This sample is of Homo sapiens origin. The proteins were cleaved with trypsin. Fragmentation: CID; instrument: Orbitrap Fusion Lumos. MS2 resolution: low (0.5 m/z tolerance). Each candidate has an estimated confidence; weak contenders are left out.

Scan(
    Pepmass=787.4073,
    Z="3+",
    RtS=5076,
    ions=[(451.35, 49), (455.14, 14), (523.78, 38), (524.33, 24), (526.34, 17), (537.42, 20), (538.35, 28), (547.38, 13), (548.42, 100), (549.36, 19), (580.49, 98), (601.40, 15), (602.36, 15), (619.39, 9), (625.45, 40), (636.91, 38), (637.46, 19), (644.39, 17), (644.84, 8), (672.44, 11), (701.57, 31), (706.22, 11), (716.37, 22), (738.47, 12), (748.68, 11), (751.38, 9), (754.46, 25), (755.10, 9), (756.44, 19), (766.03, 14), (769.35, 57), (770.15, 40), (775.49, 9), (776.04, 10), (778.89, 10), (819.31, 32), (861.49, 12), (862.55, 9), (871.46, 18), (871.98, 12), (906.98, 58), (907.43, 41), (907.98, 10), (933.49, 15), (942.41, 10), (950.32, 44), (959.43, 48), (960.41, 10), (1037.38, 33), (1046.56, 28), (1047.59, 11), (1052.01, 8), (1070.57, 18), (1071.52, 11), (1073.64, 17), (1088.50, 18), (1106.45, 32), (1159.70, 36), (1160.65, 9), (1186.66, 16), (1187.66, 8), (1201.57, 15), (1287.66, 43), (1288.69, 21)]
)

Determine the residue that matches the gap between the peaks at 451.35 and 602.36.
That is a gap of 151.01, so it matches cysteine (C) with trioxidation (residue mass 150.99).

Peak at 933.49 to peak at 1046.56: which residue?
Delta = 113.07; match: leucine or isoleucine (L/I) (residue mass 113.08).

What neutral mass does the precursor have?
2359.200 Da, i.e. (m/z − 1.00728) × 3.

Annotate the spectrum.
451.35	y(1) +K[+304.2071]
602.36	y(2) +C[+47.9847]
716.37	y(3) +N
959.43	y(5) +DQ
1088.50	y(6) +E
1201.57	y(7) +L
601.40	y(7)++
778.89	y(10)++ +QII
907.43	y(12)++ +EE
547.38	b(2) +[+304.2071]-LE
933.49	b(5) +EEQ
1046.56	b(6) +I
1159.70	b(7) +I
580.49	b(7)++
636.91	b(8)++ +L
701.57	b(9)++ +E
942.41	y(5)-NH3
960.41	y(5) isotope
1047.59	b(6) isotope
1160.65	b(7) isotope

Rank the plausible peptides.
[+304.2071]-LEEEQIILEDQNC[+47.9847]K[+304.2071] [90%]

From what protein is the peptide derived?
Myosin-9 (MYH9, P35579), residues 976 to 989.

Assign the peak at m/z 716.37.
m/z 716.37, ion y(3), the last 3 residues (NCK), charge 1+.